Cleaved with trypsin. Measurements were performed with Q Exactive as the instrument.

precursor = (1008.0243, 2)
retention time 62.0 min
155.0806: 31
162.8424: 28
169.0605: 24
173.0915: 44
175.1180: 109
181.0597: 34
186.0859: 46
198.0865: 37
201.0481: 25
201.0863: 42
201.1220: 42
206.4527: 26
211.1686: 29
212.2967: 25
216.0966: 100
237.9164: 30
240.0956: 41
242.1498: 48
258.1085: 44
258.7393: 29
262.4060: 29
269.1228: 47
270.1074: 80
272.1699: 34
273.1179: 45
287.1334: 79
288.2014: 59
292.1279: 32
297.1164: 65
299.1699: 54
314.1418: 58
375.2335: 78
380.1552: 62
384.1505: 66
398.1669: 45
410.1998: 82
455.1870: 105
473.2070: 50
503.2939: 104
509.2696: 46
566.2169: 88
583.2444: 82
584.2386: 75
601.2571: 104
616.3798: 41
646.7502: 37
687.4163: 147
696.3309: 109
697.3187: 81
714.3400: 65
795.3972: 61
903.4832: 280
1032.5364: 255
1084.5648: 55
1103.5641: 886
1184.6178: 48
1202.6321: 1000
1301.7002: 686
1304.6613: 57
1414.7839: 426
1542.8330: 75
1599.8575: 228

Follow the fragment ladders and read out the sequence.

Converting the precursor at m/z 1008.0243 (2+) to neutral mass gives 2014.034 Da.

Series: y; read from: C-terminus; start: water plus a proton (19.018):
y1 175.1180: +156.1002 = R
y2 288.2014: +113.0834 = L/I
y3 375.2335: +87.0321 = S
y4 503.2939: +128.0604 = Q
y5 616.3798: +113.0859 = L/I
y6 687.4163: +71.0365 = A
y8 903.4832: +216.0669 = possibly D + T, or E + S (order not shown)
y9 1032.5364: +129.0532 = E
y10 1103.5641: +71.0277 = A
y11 1202.6321: +99.0680 = V
y12 1301.7002: +99.0681 = V
y13 1414.7839: +113.0837 = L/I
y14 1542.8330: +128.0491 = Q
y15 1599.8575: +57.0245 = G
Gap between the last y ion and the whole peptide (MH+): 415.18 = an unread stretch

b series, reading in from the N-terminus, initial value a proton (1.007):
b2 201.0863: +200.0790 = possibly A + E, or C + P (order not shown)
b? 601.2571: +400.1708 = an unread stretch
b? 714.3400: +113.0829 = L/I

b 201.0863 plus y 1599.8575 differs from the neutral mass plus two protons by 215.10 = possibly N + T, or Q + S (order not shown)

What the steps support is <gap 200.0790><gap 215.10>GQLVVAE<gap 216.0669>ALQSLR; they leave the rest open. Mass does not tell L from I, so L stands for either.

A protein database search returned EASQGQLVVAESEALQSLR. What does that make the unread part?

EA weighs 200.080, for the gap of 200.0790.
SQ weighs 215.091, for the gap of 215.10.
SE weighs 216.075, for the gap of 216.0669.
The peptide's calculated mass is 2014.033 Da.

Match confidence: secure
Fragment matches: y1 +R (175.1180), y2 +L (288.2014), y3 +S (375.2335), y4 +Q (503.2939), y5 +L (616.3798), y6 +A (687.4163), y8 +SE (903.4832), y9 +E (1032.5364), y10 +A (1103.5641), y11 +V (1202.6321), y12 +V (1301.7002), y13 +L (1414.7839), y14 +Q (1542.8330), y15 +G (1599.8575), b2 +EA (201.0863), b6 (601.2571), b7 +L (714.3400), y11-H2O (1184.6178), b3-H2O (270.1074), b4-H2O (398.1669), b5-H2O (455.1870), b6-H2O (583.2444), b7-H2O (696.3309), b7-NH3 (697.3187), b8-H2O (795.3972), a2 (173.0915), int. QG (186.0859), int. SQ-H2O (198.0865), int. SL (201.1220), int. SQ (216.0966), int. QL (242.1498), int. ASQ-H2O (269.1228), int. SQG (273.1179), int. ASQ (287.1334), int. GQL (299.1699), int. QGQ (314.1418)